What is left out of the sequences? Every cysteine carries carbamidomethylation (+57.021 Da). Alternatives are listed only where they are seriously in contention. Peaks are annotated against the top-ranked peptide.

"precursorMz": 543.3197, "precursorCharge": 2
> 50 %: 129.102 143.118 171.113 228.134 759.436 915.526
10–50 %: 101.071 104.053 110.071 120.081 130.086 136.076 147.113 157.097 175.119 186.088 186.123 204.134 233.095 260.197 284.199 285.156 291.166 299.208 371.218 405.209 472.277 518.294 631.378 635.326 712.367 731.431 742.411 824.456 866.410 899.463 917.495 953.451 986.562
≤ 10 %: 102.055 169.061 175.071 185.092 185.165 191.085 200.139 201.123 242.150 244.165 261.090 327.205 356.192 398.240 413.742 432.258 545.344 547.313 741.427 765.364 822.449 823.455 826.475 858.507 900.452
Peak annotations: 147.113 [y1 +K], 204.134 [y2 +G], 291.166 [y3 +S], 405.209 [y4 +N], 518.294 [y5 +I], 631.378 [y6 +I], 759.436 [y7 +Q], 858.507 [y8 +V], 915.526 [y9 +G], 986.562 [y10 +A], 171.113 [b2 +VA], 228.134 [b3 +G], 327.205 [b4 +V], 129.102 [y1-H2O], 130.086 [y1-NH3], 186.123 [y2-H2O], 741.427 [y7-H2O], 742.411 [y7-NH3], 371.218 [y7-H2O++], 143.118 [a2], 200.139 [a3], 299.208 [a4], 157.097 [GV internal], 242.150 [QI internal], 285.156 [GVQ internal], 356.192 [AGVQ internal], 398.240 [GVQI internal], 101.071 [immonium Q]
Possible sequences:
1) VAGVQIINSGK, 99%
PTMs: none
Molecular formula: C47H84N14O15
Error: +0.7 ppm
Explained intensity: 63%
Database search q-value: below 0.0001
Observed mass: 1084.625 Da

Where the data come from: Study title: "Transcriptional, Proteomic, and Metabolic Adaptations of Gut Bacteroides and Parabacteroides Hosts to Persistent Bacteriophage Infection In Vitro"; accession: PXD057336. The digestion used trypsin. How were the spectra acquired? On Orbitrap Exploris 480, using HCD.